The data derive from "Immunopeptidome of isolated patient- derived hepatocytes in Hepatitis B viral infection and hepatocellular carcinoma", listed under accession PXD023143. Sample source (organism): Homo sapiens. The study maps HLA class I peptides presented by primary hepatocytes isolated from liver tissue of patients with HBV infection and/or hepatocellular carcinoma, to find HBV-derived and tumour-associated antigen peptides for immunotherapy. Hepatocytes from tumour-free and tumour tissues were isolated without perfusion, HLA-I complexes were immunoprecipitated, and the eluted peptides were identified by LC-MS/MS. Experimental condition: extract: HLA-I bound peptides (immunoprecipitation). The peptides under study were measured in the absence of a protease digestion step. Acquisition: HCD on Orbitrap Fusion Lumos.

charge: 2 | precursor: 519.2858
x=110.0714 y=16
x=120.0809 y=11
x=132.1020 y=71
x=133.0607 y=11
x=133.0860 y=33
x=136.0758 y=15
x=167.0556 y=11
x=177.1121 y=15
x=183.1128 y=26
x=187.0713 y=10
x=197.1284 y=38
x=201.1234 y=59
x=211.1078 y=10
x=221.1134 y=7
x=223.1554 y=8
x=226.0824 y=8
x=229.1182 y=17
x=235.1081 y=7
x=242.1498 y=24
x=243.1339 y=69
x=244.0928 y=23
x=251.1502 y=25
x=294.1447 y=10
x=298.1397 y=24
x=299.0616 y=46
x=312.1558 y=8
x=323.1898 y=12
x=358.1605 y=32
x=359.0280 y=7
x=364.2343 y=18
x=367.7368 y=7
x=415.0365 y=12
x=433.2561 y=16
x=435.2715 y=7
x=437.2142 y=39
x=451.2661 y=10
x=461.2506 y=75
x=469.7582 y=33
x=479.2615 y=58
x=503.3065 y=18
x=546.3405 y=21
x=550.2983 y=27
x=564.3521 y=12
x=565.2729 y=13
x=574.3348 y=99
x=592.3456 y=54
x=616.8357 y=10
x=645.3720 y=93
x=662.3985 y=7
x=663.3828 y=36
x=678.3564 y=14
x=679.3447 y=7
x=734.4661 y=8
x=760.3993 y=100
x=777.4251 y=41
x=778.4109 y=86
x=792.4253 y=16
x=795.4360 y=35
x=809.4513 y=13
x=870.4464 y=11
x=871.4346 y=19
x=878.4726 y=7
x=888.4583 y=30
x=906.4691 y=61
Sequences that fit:
  EVIHIADQL, probability 99%
Modifications: none
Molecular formula: C46H76N12O15
Explained intensity: 69%
Protein: Tubulin-specific chaperone E (TBCE, Q15813)
Protein positions: 170-178
Taxon: Homo sapiens
Measured neutral mass: 1036.557 Da
Order taken from the database: E1-V2, I3-H4
Peaks accounted for: 110.07 -> imm(H), 132.10 -> y1, 187.07 -> AD internal, 201.12 -> a2, 211.11 -> b2-H2O, 223.16 -> IH-CO internal, 229.12 -> b2, 242.15 -> y2-H2O, 243.13 -> y2-NH3, 244.09 -> DQ internal, 251.15 -> IH internal, 323.19 -> b6-H2O²⁺, 358.16 -> y3-NH3, 364.23 -> IHI internal, 435.27 -> IHIA internal, 437.21 -> HIAD internal, 451.27 -> a4, 461.25 -> b4-H2O, 479.26 -> b4, 564.35 -> a5, 574.33 -> b5-H2O, 592.35 -> b5, 645.37 -> b6-H2O, 663.38 -> b6, 678.36 -> y6-H2O, 679.34 -> y6-NH3, 760.40 -> b7-H2O, 778.41 -> b7, 792.43 -> y7-NH3, 809.45 -> y7, 878.47 -> a8, 888.46 -> b8-H2O, 906.47 -> b8